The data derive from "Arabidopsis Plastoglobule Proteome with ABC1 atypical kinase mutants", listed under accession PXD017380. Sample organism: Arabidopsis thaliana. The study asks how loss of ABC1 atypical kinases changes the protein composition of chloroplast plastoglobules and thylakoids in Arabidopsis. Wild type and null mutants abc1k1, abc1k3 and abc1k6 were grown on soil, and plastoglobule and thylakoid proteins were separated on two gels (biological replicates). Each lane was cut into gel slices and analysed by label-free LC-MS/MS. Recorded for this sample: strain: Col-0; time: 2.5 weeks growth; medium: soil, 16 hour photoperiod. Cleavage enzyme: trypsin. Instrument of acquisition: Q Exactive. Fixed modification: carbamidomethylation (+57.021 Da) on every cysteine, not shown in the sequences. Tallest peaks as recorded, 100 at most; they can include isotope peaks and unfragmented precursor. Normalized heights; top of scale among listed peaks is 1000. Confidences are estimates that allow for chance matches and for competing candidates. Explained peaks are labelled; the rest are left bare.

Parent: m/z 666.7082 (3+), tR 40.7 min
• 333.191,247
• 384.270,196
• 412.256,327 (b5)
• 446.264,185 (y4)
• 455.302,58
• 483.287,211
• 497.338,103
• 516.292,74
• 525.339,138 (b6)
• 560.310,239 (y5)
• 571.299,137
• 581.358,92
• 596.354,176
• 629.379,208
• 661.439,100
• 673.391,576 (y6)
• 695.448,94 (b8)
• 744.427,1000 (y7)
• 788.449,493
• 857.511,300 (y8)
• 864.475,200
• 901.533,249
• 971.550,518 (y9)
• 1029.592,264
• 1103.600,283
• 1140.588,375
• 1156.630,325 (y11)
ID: IGLAGLAVM(ox)GQNLALNIADK
P(correct): 0.99
PTMs: oxidation on M9 | Molecular formula: C87H152N24O27S | Monoisotopic mass: 1997.0979 Da | Precursor error: +2.4 ppm | Bond coverage: 10 of 19 | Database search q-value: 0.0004